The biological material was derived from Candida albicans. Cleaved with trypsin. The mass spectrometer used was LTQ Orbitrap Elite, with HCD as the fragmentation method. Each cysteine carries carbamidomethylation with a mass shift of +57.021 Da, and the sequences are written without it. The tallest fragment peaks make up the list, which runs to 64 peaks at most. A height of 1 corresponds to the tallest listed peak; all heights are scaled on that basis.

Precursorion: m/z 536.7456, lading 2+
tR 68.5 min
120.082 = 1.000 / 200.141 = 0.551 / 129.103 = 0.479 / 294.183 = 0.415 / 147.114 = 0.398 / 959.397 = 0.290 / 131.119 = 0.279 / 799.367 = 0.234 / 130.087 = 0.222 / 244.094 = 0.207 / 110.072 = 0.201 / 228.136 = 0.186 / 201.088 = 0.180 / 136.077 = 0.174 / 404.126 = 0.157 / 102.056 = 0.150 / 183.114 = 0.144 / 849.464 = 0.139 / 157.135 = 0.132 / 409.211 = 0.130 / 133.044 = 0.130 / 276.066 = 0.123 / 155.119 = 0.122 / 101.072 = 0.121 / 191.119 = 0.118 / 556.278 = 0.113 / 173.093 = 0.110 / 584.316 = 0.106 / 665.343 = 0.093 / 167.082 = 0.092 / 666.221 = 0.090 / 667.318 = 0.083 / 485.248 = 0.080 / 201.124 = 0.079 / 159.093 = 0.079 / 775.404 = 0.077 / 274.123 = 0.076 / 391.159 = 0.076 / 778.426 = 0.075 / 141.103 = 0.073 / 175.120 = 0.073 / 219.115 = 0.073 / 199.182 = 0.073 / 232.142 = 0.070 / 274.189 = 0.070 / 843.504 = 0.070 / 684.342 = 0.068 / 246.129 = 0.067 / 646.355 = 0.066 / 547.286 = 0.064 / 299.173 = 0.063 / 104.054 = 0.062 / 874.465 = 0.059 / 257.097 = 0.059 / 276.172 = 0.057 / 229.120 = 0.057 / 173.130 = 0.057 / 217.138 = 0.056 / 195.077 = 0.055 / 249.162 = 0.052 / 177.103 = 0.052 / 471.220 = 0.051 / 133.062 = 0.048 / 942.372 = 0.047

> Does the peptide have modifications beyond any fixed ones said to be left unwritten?
No reportable modification.

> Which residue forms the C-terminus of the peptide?
K (lysine).

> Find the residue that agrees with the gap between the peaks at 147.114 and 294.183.
Spacing 147.069 -> phenylalanine (F), residue mass 147.068.

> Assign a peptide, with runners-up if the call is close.
1. ICDQFDFK (confidence 0.99)

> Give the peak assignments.
120.082  immonium F
129.103  y1-H2O
294.183  y2
147.114  y1
959.397  y7
799.367  y6
130.087  y1-NH3
404.126  internal CDQ
409.211  y3
133.044  immonium C(cam)
101.072  immonium Q
556.278  y4
667.318  y5-NH3
274.123  b2
684.342  y5
246.129  a2
276.172  y2-H2O
942.372  y7-NH3

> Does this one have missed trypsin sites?
Zero.

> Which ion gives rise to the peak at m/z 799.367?
At m/z 799.367: y6, corresponding to the last 6 residues (DQFDFK), charge 1+.